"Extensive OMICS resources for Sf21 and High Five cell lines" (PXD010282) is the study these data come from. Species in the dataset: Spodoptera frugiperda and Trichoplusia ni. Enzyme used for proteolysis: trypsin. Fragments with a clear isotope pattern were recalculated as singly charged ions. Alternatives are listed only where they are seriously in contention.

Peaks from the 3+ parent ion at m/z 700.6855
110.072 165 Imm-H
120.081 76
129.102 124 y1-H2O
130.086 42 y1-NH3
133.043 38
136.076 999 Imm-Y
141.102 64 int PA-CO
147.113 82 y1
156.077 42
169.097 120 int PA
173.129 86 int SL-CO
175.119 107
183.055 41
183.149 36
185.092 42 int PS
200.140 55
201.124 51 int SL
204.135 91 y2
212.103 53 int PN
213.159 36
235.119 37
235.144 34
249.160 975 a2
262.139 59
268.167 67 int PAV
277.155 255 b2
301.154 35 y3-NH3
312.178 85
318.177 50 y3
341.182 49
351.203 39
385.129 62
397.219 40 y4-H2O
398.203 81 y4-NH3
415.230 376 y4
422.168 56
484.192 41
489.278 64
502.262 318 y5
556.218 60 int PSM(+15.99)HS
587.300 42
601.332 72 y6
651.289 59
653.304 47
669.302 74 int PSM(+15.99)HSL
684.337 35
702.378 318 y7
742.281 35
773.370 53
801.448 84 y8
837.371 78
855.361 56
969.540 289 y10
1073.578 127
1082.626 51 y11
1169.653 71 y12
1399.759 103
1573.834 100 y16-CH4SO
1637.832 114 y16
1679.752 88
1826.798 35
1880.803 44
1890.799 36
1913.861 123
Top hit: YIADPSM(+15.99)HSLPAVTVSPNGK
Estimated probability: 0.99
Other contenders: nothing close
Modified residues: oxidation on M7; Molecular formula: C92H146N24O30S; Theoretical neutral mass: 2099.0357 Da; Error: -0.5 ppm; Explained intensity: 74%; Bonds covered: 13 of 19; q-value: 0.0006; Protein match: Pre-mRNA-processing factor 17 (LOC118268076, A0A9R0D2S2); Residues: 451-470